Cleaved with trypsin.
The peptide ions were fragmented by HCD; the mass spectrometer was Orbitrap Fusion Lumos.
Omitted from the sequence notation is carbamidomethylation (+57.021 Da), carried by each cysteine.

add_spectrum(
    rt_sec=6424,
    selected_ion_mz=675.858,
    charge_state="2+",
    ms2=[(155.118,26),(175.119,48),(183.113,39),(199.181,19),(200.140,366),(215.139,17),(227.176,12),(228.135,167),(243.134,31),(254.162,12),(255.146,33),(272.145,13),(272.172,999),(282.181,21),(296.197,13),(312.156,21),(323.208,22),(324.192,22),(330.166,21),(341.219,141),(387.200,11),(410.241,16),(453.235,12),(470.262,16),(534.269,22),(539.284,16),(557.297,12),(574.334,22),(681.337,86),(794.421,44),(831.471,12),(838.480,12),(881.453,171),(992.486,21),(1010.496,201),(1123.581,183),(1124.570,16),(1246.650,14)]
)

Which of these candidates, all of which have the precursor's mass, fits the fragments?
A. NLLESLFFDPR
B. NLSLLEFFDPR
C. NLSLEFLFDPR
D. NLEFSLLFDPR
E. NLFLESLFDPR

Option A.

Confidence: 99%
Marked peaks:
175.119	y1
199.181	int(LL-CO)
200.140	a2
215.139	int(LE-CO)
227.176	int(LL)
228.135	b2
243.134	int(LE)
254.162	y2-H2O
255.146	y2-NH3
272.172	y2
312.156	int(LES-H2O)
323.208	b3-H2O
324.192	b3-NH3
330.166	int(LES)
341.219	b3
387.200	y3
453.235	b4-NH3
470.262	b4
534.269	y4
539.284	b5-H2O
557.297	b5
681.337	y5
794.421	y6
881.453	y7
992.486	y8-H2O
1010.496	y8
1123.581	y9